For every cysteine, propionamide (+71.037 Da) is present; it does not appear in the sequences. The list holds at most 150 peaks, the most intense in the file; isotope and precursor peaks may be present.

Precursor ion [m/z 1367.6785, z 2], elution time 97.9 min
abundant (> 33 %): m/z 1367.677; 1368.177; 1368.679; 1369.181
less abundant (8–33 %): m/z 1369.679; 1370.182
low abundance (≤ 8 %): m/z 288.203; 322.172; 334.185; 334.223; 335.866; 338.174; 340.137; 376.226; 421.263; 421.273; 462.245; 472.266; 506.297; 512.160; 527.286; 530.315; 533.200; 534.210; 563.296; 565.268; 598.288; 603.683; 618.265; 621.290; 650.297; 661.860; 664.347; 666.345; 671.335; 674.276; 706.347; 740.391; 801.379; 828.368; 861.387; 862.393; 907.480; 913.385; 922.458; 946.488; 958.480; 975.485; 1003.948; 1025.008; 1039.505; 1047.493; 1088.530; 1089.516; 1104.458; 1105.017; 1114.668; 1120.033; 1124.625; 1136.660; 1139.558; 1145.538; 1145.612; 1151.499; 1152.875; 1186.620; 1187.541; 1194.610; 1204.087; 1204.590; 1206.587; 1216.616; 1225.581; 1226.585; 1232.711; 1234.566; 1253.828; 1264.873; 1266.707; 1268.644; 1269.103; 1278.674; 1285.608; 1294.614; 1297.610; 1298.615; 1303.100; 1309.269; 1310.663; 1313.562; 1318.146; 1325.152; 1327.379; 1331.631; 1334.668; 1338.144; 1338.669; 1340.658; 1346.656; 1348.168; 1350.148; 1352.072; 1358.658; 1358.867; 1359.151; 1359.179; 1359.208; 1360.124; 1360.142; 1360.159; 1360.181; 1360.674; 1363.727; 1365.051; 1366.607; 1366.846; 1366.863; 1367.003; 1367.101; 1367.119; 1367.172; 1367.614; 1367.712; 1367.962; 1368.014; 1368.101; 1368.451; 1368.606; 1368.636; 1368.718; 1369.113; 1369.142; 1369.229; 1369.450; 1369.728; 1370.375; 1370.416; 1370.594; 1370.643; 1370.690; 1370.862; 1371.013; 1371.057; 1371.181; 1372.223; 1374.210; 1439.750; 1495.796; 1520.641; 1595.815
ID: LP[+15.9949]TPTYGDLNHLVSATMSGVTTCLR, 0.85 / LPTP[+15.9949]TYGDLNHLVSATMSGVTTCLR, 0.15
The fragments leave the site open.
Molecular formula: C117H192N32O39S2
Identified fragments under the best match:
precursor++ 1367.677
precursor-NH3++ 1359.179
y12 1297.610
y3 462.245
y5 664.347
b12 1338.669
b11 1225.581
b11 iso1 1226.585
b6-H2O 671.335
y22++ iso1 1204.590
y4 563.296
precursor-H2O++ 1358.658
y2 288.203
y10 1139.558
precursor-H2O++ iso1 1359.151
y22++ 1204.087
y8 907.480
b15 1595.815
b8 861.387
b10 1088.530
y12 iso1 1298.615

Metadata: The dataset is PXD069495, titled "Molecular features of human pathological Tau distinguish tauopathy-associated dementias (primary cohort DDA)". Sample species: Homo sapiens. Protease used: trypsin. The peptides were measured on timsTOF Pro.